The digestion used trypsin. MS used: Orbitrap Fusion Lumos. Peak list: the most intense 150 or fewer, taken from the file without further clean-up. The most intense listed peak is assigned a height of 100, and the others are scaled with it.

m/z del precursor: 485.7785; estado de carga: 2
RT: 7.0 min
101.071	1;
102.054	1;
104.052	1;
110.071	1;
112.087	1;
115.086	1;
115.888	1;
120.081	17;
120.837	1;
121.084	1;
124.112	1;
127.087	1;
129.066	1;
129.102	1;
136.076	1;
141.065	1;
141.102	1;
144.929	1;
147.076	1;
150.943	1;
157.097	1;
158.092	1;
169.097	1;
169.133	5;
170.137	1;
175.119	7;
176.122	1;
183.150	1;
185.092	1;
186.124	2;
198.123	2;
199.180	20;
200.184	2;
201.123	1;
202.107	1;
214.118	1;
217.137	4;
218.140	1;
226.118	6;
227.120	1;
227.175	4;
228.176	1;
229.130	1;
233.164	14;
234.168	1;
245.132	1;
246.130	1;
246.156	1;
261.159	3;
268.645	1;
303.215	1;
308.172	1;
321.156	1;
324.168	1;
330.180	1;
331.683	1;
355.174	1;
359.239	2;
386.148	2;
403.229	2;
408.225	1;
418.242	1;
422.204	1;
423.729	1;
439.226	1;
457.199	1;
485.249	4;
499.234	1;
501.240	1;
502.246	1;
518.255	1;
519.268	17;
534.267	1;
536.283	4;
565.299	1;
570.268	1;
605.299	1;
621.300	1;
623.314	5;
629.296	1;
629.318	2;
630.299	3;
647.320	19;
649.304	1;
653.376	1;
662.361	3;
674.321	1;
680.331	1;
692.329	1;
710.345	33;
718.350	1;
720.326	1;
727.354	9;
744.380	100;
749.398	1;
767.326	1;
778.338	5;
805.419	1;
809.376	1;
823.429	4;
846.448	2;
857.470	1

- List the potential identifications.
  IIPQC[Carbamidomethyl]IAR (confident, 99%)

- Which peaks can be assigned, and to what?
  101.071,imm(Q)
112.087,imm(R-NH3)
158.092,y1-NH3
175.119,y1
176.122,y1 M+1
198.123,internal PQ-CO
199.180,a2
200.184,a2 M+1
226.118,internal PQ
227.120,internal PQ M+1
227.175,b2
228.176,b2 M+1
229.130,y2-NH3
246.156,y2
324.168,y5++
359.239,y3
386.148,internal PQC[Carbamidomethyl]
499.234,internal IPQC[Carbamidomethyl]
502.246,y4-NH3
519.268,y4
570.268,internal PQC[Carbamidomethyl]IA
630.299,y5-NH3
727.354,y6-NH3
744.380,y6
857.470,y7

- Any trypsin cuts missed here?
  Zero.

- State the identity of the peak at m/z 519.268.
  It is y4 at m/z 519.268: the last 4 residues (CIAR), charge 1+.

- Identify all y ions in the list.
  y1, y2, y3, y4, y5, y6 and y7.